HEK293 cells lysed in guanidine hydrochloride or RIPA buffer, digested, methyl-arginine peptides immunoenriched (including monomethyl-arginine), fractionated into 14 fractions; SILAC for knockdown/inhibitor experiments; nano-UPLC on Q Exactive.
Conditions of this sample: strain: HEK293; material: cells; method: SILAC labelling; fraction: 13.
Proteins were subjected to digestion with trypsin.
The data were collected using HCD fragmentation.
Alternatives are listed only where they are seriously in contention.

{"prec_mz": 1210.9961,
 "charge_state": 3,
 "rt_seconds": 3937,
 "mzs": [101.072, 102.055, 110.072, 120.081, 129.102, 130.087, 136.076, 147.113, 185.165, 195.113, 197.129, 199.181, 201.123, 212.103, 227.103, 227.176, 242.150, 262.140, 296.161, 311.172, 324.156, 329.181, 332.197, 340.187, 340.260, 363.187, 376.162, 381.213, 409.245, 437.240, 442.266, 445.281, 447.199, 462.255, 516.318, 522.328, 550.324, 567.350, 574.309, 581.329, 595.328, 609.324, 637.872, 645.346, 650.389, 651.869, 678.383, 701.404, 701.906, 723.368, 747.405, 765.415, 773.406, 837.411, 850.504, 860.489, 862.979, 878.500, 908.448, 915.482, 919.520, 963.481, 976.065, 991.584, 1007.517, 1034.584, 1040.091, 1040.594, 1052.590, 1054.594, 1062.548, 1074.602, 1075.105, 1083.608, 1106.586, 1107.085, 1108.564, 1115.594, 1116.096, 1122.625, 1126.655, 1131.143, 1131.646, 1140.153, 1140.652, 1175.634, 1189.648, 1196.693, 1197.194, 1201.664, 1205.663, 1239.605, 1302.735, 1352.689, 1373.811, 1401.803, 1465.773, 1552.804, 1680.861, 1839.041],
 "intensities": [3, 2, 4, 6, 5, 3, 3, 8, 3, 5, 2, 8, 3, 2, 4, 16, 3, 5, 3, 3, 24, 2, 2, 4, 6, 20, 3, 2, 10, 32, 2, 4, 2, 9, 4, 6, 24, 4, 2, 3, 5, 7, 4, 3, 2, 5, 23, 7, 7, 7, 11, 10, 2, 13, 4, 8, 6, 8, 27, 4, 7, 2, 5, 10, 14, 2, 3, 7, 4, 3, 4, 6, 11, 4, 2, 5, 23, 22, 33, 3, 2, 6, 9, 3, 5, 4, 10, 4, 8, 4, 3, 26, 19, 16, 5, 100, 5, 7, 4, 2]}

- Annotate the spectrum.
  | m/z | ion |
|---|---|
| 147.113 | y(1) |
| 262.140 | y(2) |
| 363.187 | y(3) |
| 462.255 | y(4) |
| 609.324 | y(5) |
| 723.368 | y(6) |
| 837.411 | y(7) |
| 908.448 | y(8) |
| 1007.517 | y(9) |
| 1108.564 | y(10) |
| 1239.605 | y(11) |
| 1352.689 | y(12) |
| 1465.773 | y(13) |
| 1552.804 | y(14) |
| 1680.861 | y(15) |
| 1115.594 | y(20)^2 |
| 227.176 | b(2) |
| 340.260 | b(3) |
| 1052.590 | b(10) |
| 1189.648 | b(11) |
| 595.328 | b(11)^2 |
| 1302.735 | b(12) |
| 651.869 | b(12)^2 |
| 1401.803 | b(13) |
| 701.404 | b(13)^2 |
| 862.979 | b(16)^2 |
| 919.520 | b(17)^2 |
| 976.065 | b(18)^2 |
| 1040.091 | b(19)^2 |
| 1083.608 | b(20)^2 |
| 1140.153 | b(21)^2 |
| 1196.693 | b(22)^2 |
| 129.102 | y(1)-H2O |
| 130.087 | y(1)-NH3 |
| 296.161 | y(5)-H2O^2 |
| 1106.586 | y(20)-H2O^2 |
| 1107.085 | y(20)-NH3^2 |
| 1034.584 | b(10)-H2O |
| 1074.602 | b(20)-H2O^2 |
| 1131.143 | b(21)-H2O^2 |
| 1131.646 | b(21)-NH3^2 |
| 199.181 | a(2) |
| 1373.811 | a(13) |
| 195.113 | PP internal |
| 197.129 | VP internal |
| 201.123 | SL internal |
| 227.103 | PE internal |
| 242.150 | IQ internal |
| 311.172 | IQS-H2O internal |
| 324.156 | PPE internal |
| 329.181 | IQS internal |
| 332.197 | LFA internal |
| 340.187 | PEI internal |
| 376.162 | NNF internal |
| 437.240 | PPEI internal |
| 442.266 | IIQS internal |
| 445.281 | LLFA internal |
| 447.199 | ANNF internal |
| 550.324 | PPEII internal |
| 581.329 | PEIIQ internal |
| 678.383 | PPEIIQ internal |
| 101.072 | Q immonium |
| 102.055 | E immonium |
| 110.072 | H immonium |
| 120.081 | F immonium |
| 701.906 | b(13)^2 M+1 |
| 1040.594 | b(19)^2 M+1 |
| 1075.105 | b(20)-H2O^2 M+1 |
| 1116.096 | y(20)^2 M+1 |
| 1140.652 | b(21)^2 M+1 |
| 1197.194 | b(22)^2 M+1 |

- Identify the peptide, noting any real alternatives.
  ILLFAAQASHHLVPPEIIQSLLMTVANNFVTDK, 99%

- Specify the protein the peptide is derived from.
  Protein SDA1 homolog (SDAD1, Q9NVU7), residues 353 to 385.

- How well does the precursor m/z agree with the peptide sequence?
  Taking 1210.9954 as the calculated m/z, the error equals +0.6 ppm.